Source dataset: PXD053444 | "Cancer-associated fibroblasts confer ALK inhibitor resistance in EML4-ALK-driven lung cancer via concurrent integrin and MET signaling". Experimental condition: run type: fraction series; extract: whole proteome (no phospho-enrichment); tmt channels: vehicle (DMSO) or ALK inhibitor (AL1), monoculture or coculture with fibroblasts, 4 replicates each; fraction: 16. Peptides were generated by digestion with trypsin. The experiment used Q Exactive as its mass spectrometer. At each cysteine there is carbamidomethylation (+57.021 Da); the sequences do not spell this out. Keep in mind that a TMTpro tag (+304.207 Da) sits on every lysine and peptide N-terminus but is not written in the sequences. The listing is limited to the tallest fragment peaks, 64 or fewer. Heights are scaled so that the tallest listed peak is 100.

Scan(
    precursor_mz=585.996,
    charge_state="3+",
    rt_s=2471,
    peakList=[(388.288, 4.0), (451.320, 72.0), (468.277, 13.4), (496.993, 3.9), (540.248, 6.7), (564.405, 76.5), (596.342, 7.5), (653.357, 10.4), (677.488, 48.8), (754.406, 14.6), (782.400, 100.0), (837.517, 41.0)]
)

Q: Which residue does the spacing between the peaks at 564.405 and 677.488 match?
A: Spacing 113.083 -> leucine or isoleucine (L/I), residue mass 113.084.

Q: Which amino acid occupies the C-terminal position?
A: K = lysine.

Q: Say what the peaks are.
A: y1 at 451.32, b1 at 468.28, b6 2+ at 540.25, y2 at 564.41, b2 at 596.34, b3 at 653.36, y3 at 677.49, a4 at 754.41, b4 at 782.40, y4 at 837.52

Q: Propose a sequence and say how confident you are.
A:
1. YQGEHCLLK, confident, 99%